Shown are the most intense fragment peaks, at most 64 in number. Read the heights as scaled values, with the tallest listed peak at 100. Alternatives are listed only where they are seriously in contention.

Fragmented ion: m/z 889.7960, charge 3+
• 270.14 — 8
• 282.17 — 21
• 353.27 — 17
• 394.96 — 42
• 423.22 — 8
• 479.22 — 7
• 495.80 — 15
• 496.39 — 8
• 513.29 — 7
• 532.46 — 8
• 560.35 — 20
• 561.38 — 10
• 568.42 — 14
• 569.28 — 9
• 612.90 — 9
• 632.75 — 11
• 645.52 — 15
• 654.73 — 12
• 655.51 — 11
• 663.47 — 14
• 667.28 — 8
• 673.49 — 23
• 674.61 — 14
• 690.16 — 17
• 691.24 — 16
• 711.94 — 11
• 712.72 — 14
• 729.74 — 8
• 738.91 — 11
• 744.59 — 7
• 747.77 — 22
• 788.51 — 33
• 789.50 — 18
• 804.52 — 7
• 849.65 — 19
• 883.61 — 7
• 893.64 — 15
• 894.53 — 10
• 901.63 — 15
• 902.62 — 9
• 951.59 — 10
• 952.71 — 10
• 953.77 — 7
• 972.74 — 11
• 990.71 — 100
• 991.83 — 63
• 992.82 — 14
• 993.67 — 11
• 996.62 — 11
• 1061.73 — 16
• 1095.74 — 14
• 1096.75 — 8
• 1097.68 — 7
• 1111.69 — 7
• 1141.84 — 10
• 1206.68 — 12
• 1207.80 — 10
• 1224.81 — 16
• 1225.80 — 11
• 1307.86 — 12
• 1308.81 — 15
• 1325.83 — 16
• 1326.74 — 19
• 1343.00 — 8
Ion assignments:
568.42,y_5
893.64,y_8 +PEV
990.71,y_9 +P
1061.73,y_10 +A
1343.00,y_13 +PAL
849.65,b_8
996.62,b_9 +F
1095.74,b_10 +V
612.90,b_11++ +E
1325.83,b_12 +T
663.47,b_12++
711.94,b_13++ +P
747.77,b_14++ +A
1206.68,b_11-H2O
1308.81,b_12-NH3
654.73,b_12-H2O++
894.53,y_8 isotope
991.83,y_9 isotope
1096.75,b_10 isotope
1207.80,b_11-H2O isotope
Assignment: LAGDQNLHFVETPALAPPEVHIDIA, confident, 99%
Modified residues: none
Molecular formula: C121H187N31O37
Calculated monoisotopic mass: 2666.3704 Da
Precursor mass error: -1.6 ppm
Intensity explained: 41%
Cleavages seen: 11 of 24
Peptide ends: one end was not made by the enzyme
Order taken from the database: L1-H8, P18-V20, H21-A25

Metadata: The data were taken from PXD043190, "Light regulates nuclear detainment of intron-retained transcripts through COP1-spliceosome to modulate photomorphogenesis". Species: Arabidopsis thaliana. Sample conditions: genotype: DCS4 overexpression (Flag tag); treatment: immunoprecipitation bait DCS4 (Flag tag). Protein cleavage by trypsin. The mass spectrometer used was Orbitrap Fusion, with HCD as the fragmentation method. Fragment tolerance: 0.5 m/z.